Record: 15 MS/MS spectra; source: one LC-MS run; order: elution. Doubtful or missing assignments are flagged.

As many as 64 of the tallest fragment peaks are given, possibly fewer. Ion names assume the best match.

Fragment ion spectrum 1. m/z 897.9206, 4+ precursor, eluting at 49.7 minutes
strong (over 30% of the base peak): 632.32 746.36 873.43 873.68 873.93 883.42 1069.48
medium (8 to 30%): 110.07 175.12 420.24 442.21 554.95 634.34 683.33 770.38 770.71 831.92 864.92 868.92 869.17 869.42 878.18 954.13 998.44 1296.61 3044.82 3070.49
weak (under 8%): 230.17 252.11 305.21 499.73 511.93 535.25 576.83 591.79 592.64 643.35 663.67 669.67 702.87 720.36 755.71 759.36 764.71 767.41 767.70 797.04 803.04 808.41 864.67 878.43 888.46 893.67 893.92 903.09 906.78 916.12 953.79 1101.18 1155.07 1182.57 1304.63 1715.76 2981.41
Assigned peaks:
imm(H): 110.07
y1+: 175.12
HN internal: 252.11
intact tag: 305.21
b1+: 420.24
y7++: 442.21
y8++: 499.73
y9++: 535.25
b6-H3PO4++: 576.83
y10++: 591.79
y5+: 632.32
b7-H3PO4++: 634.34
b7++: 683.33
b8-H3PO4++: 702.87
y6+: 746.36
b17+++: 803.04
b10-H3PO4++: 831.92
prec-H3PO4++++: 873.43
prec-H3PO4++++ iso1: 873.68
prec-H3PO4++++ iso2: 873.93
y7+: 883.42
b11-H3PO4++: 888.46
prec-NH3++++: 893.67
prec-NH3++++ iso1: 893.92
y8+: 998.44
y9+: 1069.48
b17-H3PO4++: 1155.07
y10+: 1182.57
y11+: 1296.61
b20-H3PO4++: 1304.63
y16+: 1715.76
Potential peptides:
  (tmtpro)-DGS(ph)SK(tmtpro)SDHEELSGSSTNLADHNPSSWR | 40%
  (tmtpro)-DGSS(ph)K(tmtpro)SDHEELSGSSTNLADHNPSSWR | 30%
  (tmtpro)-DGSSK(tmtpro)S(ph)DHEELSGSSTNLADHNPSSWR | 25%

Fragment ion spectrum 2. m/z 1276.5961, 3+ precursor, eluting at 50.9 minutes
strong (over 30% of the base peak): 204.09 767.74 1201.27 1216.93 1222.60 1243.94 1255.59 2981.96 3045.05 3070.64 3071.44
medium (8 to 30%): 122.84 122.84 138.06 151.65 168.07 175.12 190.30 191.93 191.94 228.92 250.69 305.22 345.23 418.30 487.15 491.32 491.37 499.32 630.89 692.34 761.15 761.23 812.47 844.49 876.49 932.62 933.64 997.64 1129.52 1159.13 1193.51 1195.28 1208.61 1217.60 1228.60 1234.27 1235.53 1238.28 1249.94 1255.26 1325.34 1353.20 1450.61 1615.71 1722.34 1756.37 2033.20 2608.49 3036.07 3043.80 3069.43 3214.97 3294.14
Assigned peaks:
y1+: 175.12
intact tag: 305.22
y3+: 345.23
b1+: 418.30
b3++: 499.32
b6-H3PO4++: 630.89
y6+: 692.34
b9-H3PO4++: 812.47
b10-H3PO4++: 876.49
b3-CH4SO+: 933.64
b3+: 997.64
y11-CH4SO+: 1129.52
y11+: 1193.51
y22++: 1235.53
prec-H3PO4+++: 1243.94
prec-CH4SO+++: 1255.26
prec-CH4SO+++ iso1: 1255.59
y13+: 1450.61
Potential peptides:
  (tmtpro)-LM(ox)K(tmtpro)PPS(ph)PEHQSPDTQQEGGEEEEAM(ox)VAR | 90%

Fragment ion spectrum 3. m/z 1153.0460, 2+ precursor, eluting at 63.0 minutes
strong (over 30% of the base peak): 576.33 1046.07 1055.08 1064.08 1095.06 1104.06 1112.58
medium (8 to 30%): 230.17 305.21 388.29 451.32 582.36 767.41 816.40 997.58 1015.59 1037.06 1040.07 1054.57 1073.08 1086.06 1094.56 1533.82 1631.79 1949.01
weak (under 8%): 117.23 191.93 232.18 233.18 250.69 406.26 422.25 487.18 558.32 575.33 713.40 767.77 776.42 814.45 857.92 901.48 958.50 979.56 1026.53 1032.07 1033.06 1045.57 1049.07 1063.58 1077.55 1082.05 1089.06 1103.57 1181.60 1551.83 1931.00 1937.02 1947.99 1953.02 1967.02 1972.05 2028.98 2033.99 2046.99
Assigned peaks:
intact tag: 305.21
b1+: 406.26
y1+: 451.32
b3-H3PO4+: 576.33
y2+: 582.36
y3+: 713.40
y12-H3PO4++: 767.41
y4+: 814.45
y12++: 816.40
y13-H3PO4++: 857.92
y5+: 901.48
y6+: 958.50
b6+: 1026.53
y8-H2O+: 1094.56
prec-H3PO4++: 1104.06
y8+: 1112.58
y9-H3PO4+: 1181.60
y12-H3PO4+: 1533.82
y12+: 1631.79
Potential peptides:
  (tmtpro)-TST(ph)PVRS(ph)PGGSTMMK(tmtpro) | 98%

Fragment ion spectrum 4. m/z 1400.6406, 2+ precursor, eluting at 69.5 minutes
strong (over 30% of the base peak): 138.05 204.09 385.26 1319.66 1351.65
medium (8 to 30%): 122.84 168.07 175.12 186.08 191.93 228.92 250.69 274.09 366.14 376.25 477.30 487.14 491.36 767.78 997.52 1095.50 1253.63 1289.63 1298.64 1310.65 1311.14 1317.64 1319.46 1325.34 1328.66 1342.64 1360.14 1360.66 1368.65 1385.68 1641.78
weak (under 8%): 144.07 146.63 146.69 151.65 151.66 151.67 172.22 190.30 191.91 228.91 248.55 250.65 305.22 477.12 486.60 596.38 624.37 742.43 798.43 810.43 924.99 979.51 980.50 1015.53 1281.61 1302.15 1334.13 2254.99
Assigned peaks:
y1+: 175.12
intact tag: 305.22
b1+: 376.25
y3+: 385.26
b2+: 477.30
a3+: 596.38
b3+: 624.37
b5+: 798.43
y10-H3PO4+: 997.52
y10+: 1095.50
b10-CH4SO+: 1253.63
a10+: 1289.63
y13-H3PO4+: 1298.64
b10+: 1317.64
prec-H3PO4++: 1351.65
prec-CH4SO++: 1368.65
y14-H3PO4+: 1385.68
Potential peptides:
  (tmtpro)-ATFSSM(ox)SGLDSVSDSGEGRGS(ph)PLR | 65%
  (tmtpro)-ATFSSM(ox)SGLDSVSDS(ph)GEGRGSPLR | 20%

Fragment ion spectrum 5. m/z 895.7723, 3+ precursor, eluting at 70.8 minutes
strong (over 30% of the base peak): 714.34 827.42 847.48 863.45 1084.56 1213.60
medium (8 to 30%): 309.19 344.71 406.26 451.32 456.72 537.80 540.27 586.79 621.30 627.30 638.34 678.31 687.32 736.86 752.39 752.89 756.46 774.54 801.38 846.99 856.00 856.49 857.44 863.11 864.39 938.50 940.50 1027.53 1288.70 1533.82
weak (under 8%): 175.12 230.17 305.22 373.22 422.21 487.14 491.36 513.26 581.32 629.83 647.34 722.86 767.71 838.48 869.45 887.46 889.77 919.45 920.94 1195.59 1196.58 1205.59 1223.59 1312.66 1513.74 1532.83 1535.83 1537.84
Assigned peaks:
y1+: 175.12
intact tag: 305.22
b3-H3PO4++: 309.19
b4-H3PO4++: 344.71
b5-H3PO4++: 373.22
b5++: 422.21
b6-H2O++: 456.72
b7-H2O++: 513.26
b8-H3PO4++: 537.80
y4+: 540.27
b9-H3PO4++: 581.32
b8++: 586.79
b9-H2O++: 621.30
y5+: 627.30
b10-H3PO4++: 638.34
b10-H2O++: 678.31
b10++: 687.32
y6+: 714.34
b11++: 736.86
b12-H3PO4++: 752.39
b12-H3PO4++ iso1: 752.89
b12++: 801.38
y7+: 827.42
prec-H3PO4+++: 863.11
prec-H3PO4+++ iso1: 863.45
b14-H2O++: 864.39
prec-H2O+++: 889.77
b15-H2O++: 920.94
y8+: 940.50
y9+: 1027.53
y10+: 1084.56
y11-H2O+: 1195.59
y11-NH3+: 1196.58
y11+: 1213.60
y12+: 1312.66
y14+: 1513.74
Potential peptides:
  (tmtpro)-RS(ph)SAGSLESNVEGSIISSPHMR | 50%
  (tmtpro)-RSS(ph)AGSLESNVEGSIISSPHMR | 45%

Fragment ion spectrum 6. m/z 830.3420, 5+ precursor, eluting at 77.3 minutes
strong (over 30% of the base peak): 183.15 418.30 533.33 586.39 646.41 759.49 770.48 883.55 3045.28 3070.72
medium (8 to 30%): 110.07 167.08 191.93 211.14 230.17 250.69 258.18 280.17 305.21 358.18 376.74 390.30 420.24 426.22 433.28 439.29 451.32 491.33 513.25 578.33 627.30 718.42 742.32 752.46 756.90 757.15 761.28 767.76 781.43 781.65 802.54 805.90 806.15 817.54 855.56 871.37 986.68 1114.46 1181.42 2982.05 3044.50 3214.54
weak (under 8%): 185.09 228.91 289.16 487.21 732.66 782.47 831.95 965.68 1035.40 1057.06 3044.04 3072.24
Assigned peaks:
imm(H): 110.07
y2+: 289.16
intact tag: 305.21
PLM(ox) internal: 358.18
a1+: 390.30
b1+: 418.30
y3+: 426.22
y4+: 513.25
b3+: 586.39
y5+: 627.30
y6+: 742.32
b5-H2O+: 752.46
b5+: 770.48
a6+: 855.56
y7+: 871.37
b6+: 883.55
y9+: 1114.46
Potential peptides:
  (tmtpro)-LPAPSLPLM(ox)MEGNGNGHEHC(cam)S(ph)DC(cam)ENEEDNSHNR | 45%
  (tmtpro)-LPAPSLPLMM(ox)EGNGNGHEHC(cam)S(ph)DC(cam)ENEEDNSHNR | 40%

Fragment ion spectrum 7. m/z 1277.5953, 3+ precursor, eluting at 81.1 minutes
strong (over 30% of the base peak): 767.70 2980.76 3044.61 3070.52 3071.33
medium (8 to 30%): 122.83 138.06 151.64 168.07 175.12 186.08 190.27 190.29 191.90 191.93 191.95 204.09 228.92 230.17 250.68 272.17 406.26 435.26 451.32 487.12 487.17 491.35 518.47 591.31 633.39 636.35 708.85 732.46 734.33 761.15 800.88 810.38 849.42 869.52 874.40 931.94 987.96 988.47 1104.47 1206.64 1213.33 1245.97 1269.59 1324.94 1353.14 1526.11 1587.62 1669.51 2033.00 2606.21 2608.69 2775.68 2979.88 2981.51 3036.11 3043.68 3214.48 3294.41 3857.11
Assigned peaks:
y1+: 175.12
y2+: 272.17
b5++: 435.26
b3+: 633.39
y6-H3PO4+: 636.35
b10++: 708.85
b4+: 732.46
y6+: 734.33
b12-H2O++: 800.88
b5+: 869.52
b13++: 874.40
b15++: 987.96
y10+: 1104.47
Potential peptides:
  (tmtpro)-SQLVHGC(cam)SQDSDELNPGGLGSAGGVGSPEPPTS(ph)PR | 80%
  (tmtpro)-SQLVHGC(cam)SQDSDELNPGGLGSAGGVGSPEPPT(ph)SPR | 10%

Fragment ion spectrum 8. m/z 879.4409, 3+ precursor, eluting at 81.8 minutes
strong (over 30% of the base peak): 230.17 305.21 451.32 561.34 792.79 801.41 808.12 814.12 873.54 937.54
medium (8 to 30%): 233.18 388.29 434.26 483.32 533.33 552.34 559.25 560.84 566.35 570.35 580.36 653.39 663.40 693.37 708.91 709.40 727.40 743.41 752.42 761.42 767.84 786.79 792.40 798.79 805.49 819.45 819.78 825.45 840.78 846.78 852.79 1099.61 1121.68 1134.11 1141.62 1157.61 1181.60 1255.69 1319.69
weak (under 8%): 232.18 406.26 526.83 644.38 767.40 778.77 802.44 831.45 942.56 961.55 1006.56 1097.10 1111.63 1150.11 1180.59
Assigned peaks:
intact tag: 305.21
a1+: 406.26
b1+: 434.26
y1+: 451.32
b3++: 483.32
b4++: 526.83
b2+: 533.33
b5-H3PO4++: 561.34
y2+: 580.36
b7-H3PO4++: 653.39
y3-CH4SO+: 663.40
b7-H2O++: 693.37
y3-H2O+: 709.40
y3+: 727.40
b9-H3PO4++: 801.41
prec-H3PO4+++: 846.78
y5-CH4SO+: 873.54
y5+: 937.54
y6-H3PO4+: 1006.56
b5-H3PO4+: 1121.68
y9-H3PO4+: 1319.69
Potential peptides:
  (tmtpro)-EVK(tmtpro)SS(ph)PSES(ph)PLM(ox)EK(tmtpro) | 90%
  (tmtpro)-EVK(tmtpro)SS(ph)PS(ph)ESPLM(ox)EK(tmtpro) | 5%

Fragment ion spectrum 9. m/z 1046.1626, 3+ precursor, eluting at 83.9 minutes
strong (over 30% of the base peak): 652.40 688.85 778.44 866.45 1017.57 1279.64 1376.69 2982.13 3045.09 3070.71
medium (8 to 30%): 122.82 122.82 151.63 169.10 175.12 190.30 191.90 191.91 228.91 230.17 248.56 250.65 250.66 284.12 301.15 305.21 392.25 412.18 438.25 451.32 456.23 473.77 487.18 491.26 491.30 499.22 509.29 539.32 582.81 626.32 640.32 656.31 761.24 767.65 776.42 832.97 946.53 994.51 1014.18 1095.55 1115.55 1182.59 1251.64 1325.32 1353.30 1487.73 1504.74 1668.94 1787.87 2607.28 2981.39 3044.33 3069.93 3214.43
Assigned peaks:
PA internal: 169.10
y1+: 175.12
PAD internal: 284.12
intact tag: 305.21
b1+: 392.25
PADQ internal: 412.18
y4+: 456.23
b2+: 539.32
y12++: 640.32
b3+: 652.40
y6+: 656.31
y13++: 688.85
b5-H3PO4+: 778.44
y8+: 866.45
b7-H3PO4+: 946.53
y9+: 994.51
b8-H3PO4+: 1017.57
y10+: 1095.55
b8+: 1115.55
y11+: 1182.59
b10-H3PO4+: 1251.64
y12+: 1279.64
y13+: 1376.69
y14-NH3+: 1487.73
y14+: 1504.74
y17+: 1787.87
Potential peptides:
  (tmtpro)-SFLGS(ph)PAAM(ox)SPADQPPSTQPLAEGSHR | 99%

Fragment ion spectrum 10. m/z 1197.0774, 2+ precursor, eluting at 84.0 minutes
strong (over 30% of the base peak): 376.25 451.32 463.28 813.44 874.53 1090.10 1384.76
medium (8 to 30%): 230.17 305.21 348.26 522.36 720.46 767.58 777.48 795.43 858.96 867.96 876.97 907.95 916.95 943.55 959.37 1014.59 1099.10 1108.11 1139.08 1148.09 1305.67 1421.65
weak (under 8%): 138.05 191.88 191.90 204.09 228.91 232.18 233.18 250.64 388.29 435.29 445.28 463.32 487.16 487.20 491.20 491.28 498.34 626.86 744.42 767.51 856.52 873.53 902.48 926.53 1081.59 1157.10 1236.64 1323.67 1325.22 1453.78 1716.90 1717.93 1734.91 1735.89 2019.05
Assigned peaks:
intact tag: 305.21
a1+: 348.26
b1+: 376.25
a2+: 435.29
b2-H2O+: 445.28
y1+: 451.32
b2+: 463.28
y2+: 522.36
y4+: 720.46
b5+: 744.42
y5+: 777.48
b6-H3PO4+: 813.44
y6-H2O+: 856.52
y6+: 874.53
y15-H3PO4++: 916.95
y7-H3PO4+: 943.55
y8-H3PO4+: 1014.59
prec-H3PO4++: 1148.09
y11-H3PO4+: 1384.76
b11-H3PO4+: 1421.65
Potential peptides:
  (tmtpro)-ASPPSS(ph)PC(cam)LAS(ph)PGPTAK(tmtpro) | 98%

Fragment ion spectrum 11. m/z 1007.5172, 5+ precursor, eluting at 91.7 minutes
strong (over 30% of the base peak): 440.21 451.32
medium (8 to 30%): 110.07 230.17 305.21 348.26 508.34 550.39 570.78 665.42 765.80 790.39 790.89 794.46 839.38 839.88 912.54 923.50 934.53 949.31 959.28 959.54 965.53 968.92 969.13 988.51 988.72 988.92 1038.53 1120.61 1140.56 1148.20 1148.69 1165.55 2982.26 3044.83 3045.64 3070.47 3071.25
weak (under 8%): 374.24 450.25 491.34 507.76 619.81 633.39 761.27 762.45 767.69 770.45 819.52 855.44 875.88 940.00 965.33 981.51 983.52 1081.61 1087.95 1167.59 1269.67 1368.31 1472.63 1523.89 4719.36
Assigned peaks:
imm(H): 110.07
intact tag: 305.21
PVNE internal: 440.21
b5++: 450.25
y1+: 451.32
b6++: 507.76
y2+: 508.34
b8-H3PO4++: 570.78
b3+: 633.39
b4+: 770.45
b12-H3PO4++: 790.39
b12-H3PO4++ iso1: 790.89
b12++: 839.38
b12++ iso1: 839.88
b8-H3PO4+: 1140.56
Potential peptides:
  (tmtpro)-ITNHEDGS(ph)PVNEPNETT(ph)PLTEPEK(tmtpro)LPLK(tmtpro)EENGK(tmtpro) | 60%
  (tmtpro)-ITNHEDGS(ph)PVNEPNET(ph)TPLTEPEK(tmtpro)LPLK(tmtpro)EENGK(tmtpro) | 15%
  (tmtpro)-ITNHEDGS(ph)PVNEPNETTPLT(ph)EPEK(tmtpro)LPLK(tmtpro)EENGK(tmtpro) | 15%

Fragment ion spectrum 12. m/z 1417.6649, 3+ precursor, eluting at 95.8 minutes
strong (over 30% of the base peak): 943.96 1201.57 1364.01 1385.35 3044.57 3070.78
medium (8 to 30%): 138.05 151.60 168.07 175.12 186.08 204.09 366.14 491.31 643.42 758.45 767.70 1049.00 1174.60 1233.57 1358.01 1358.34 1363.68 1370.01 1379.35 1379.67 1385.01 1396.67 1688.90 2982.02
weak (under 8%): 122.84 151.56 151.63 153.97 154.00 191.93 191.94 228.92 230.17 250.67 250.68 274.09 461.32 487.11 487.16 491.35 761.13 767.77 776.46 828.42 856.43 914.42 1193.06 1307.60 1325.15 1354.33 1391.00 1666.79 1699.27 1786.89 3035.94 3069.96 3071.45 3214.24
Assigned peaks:
y1+: 175.12
b1+: 461.32
b3-H3PO4+: 643.42
b4-H3PO4+: 758.45
y8+: 828.42
b4+: 856.43
y18++: 943.96
y23-CH4SO++: 1201.57
y23++: 1233.57
prec-H3PO4+++: 1385.01
Potential peptides:
  (tmtpro)-RLS(ph)DSSFVANLPNGYM(ox)PDLQRPESSSSSPASPATER | 25%
  (tmtpro)-RLSDS(ph)SFVANLPNGYM(ox)PDLQRPESSSSSPASPATER | 20%
  (tmtpro)-RLSDSS(ph)FVANLPNGYM(ox)PDLQRPESSSSSPASPATER | 15%

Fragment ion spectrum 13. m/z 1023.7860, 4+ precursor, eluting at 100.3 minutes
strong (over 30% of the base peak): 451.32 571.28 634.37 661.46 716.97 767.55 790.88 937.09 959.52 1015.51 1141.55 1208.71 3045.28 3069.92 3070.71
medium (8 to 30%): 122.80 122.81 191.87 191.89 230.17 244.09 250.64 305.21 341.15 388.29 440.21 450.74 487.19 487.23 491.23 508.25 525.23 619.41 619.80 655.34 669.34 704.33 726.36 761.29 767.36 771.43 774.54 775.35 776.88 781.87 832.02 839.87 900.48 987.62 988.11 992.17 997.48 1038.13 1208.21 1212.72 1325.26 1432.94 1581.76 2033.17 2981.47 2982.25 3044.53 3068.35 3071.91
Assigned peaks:
intact tag: 305.21
NEP internal: 341.15
PVNE internal: 440.21
y1+: 451.32
y3+: 661.46
y7++: 716.97
y4+: 774.54
y9++: 832.02
y11++: 937.09
y12++: 987.62
y12++ iso1: 988.11
y13++: 1038.13
y16++: 1208.21
y16++ iso1: 1208.71
y7+: 1432.94
Potential peptides:
  (tmtpro)-ITNHEDGS(ph)PVNEPNETTPLTEPEK(tmtpro)LPLK(tmtpro) | 75%
  (tmtpro)-IT(ph)NHEDGSPVNEPNETTPLTEPEK(tmtpro)LPLK(tmtpro) | 15%

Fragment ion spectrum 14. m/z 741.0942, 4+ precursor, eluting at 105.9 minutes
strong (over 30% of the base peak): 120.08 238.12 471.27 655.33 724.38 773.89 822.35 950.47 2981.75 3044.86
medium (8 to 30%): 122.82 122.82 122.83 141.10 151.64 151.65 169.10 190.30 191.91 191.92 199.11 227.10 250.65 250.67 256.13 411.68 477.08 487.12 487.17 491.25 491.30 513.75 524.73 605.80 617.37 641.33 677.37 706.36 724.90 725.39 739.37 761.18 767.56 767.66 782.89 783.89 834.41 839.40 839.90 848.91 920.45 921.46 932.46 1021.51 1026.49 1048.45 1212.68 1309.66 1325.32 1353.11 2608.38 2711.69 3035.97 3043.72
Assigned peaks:
imm(F): 120.08
PA-CO internal: 141.10
PA internal: 169.10
PE-CO internal: 199.11
PE internal: 227.10
PAS-H2O internal: 238.12
PAS internal: 256.13
y8++: 411.68
y5+: 471.27
b6++: 513.75
y10++: 524.73
b3-H3PO4+: 617.37
b9++: 655.33
y8-H3PO4+: 724.38
b11++: 739.37
b12-H2O++: 773.89
b12++: 782.89
y8+: 822.35
b13-H2O++: 839.40
b13-NH3++: 839.90
y10-H3PO4+: 950.47
y11-H3PO4+: 1021.51
b6+: 1026.49
y10+: 1048.45
b9+: 1309.66
Potential peptides:
  (tmtpro)-SRS(ph)PVDSPVPASMFAPEPSS(ph)PGAAR | 65%
  (tmtpro)-SRS(ph)PVDSPVPASMFAPEPS(ph)SPGAAR | 10%
  (tmtpro)-S(ph)RSPVDSPVPASMFAPEPSS(ph)PGAAR | 10%

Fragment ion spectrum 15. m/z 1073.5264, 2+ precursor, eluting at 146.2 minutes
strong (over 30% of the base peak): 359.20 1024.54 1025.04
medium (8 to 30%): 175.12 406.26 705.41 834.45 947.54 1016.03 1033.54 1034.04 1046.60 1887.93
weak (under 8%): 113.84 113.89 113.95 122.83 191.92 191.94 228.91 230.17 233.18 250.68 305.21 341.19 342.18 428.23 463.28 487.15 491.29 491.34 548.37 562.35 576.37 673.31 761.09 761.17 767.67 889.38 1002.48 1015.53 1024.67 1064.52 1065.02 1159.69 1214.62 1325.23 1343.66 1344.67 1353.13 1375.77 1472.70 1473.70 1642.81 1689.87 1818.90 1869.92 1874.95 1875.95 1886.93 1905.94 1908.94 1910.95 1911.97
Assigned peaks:
y1+: 175.12
intact tag: 305.21
y3-H2O+: 341.19
y3-NH3+: 342.18
y3+: 359.20
b1+: 406.26
y4-H3PO4+: 428.23
b2+: 463.28
a3+: 548.37
b3+: 576.37
y6-H3PO4+: 673.31
b4+: 705.41
b5+: 834.45
y8-H3PO4+: 889.38
b6+: 947.54
y9-H3PO4+: 1002.48
prec-H3PO4++: 1024.54
prec-H3PO4++ iso1: 1025.04
b7+: 1046.60
prec-H2O++: 1064.52
prec-NH3++: 1065.02
b8+: 1159.69
y11-H3PO4+: 1214.62
y12-H3PO4+: 1343.66
y12-H3PO4+ iso1: 1344.67
b10+: 1375.77
y13-H3PO4+: 1472.70
y13-H3PO4+ iso1: 1473.70
y15-H3PO4+: 1642.81
b13-H3PO4+: 1689.87
Potential peptides:
  (tmtpro)-TGLEELVLSEMNS(ph)PSR | 99%

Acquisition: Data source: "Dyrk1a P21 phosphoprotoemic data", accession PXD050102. The sample was sourced from Mus musculus. Protease for the digest: trypsin. The measurements used Orbitrap Fusion as the mass spectrometer and HCD for fragmentation.